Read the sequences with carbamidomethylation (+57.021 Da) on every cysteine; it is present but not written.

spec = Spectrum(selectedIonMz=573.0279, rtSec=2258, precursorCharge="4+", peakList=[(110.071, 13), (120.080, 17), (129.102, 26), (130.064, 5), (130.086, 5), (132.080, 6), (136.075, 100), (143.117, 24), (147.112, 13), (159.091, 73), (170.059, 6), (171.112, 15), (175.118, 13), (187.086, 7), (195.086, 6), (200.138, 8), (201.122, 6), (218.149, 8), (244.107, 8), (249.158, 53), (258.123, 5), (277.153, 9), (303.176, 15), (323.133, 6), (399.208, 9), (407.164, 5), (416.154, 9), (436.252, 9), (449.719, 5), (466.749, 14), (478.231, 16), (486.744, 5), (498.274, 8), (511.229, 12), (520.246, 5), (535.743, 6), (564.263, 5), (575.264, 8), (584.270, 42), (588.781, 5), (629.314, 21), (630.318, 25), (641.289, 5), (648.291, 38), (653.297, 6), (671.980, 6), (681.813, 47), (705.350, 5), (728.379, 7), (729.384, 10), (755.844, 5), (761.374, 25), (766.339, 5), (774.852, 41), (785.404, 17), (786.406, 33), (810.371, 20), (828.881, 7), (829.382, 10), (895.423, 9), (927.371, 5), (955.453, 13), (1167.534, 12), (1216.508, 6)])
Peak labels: 175.118 [y1 +R], 303.176 [y2 +Q], 648.291 [y5 +SEE], 761.374 [y6 +L], 449.719 [y7^2 +H], 955.453 [y8 +G], 478.231 [y8^2], 535.743 [y9^2 +D], 1167.534 [y10 +P], 584.270 [y10^2], 641.289 [y11^2 +N], 828.881 [y14^2 +FDL], 277.153 [b2 +YL], 895.423 [b7], 575.264 [y10-18^2], 249.158 [a2], 195.086 [int. GH], 201.122 [int. LS], 407.164 [int. PDGH], 520.246 [int. PDGHL], 110.071 [imm. H], 120.080 [imm. F], 136.075 [imm. Y], 829.382 [y14^2 13C]
Peptide candidates:
1. YLNNKFDLNPDGHLSEEQR, high, 99%
PTMs: none | Molecular formula: C99H149N29O34 | Theoretical neutral mass: 2288.0822 Da | Intensity explained: 44% | Cleavages seen: 12 of 18 | Source protein: Failed axon connections homolog (LOC116292858, A0A6P8HM51) | Location: 132-150 | Precursor neutral mass: 2288.082 Da | Residues whose order the peaks leave open: Y1-L2, N3-K5, F6-D7, S15-E17

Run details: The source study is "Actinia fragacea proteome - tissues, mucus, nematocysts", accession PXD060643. Taxon: Actinia fragacea. SDT lysis with sonication (tissues homogenised), FASP with trypsin digestion, C18 desalting; nano-LC-MS/MS on PepMap C18 column, Q Exactive HF, positive mode, data-dependent top-15 acquisition. Recorded for this sample: extract: SDT buffer protein extract, trypsin digest. Proteins were subjected to digestion with trypsin. Data were collected on Q Exactive HF.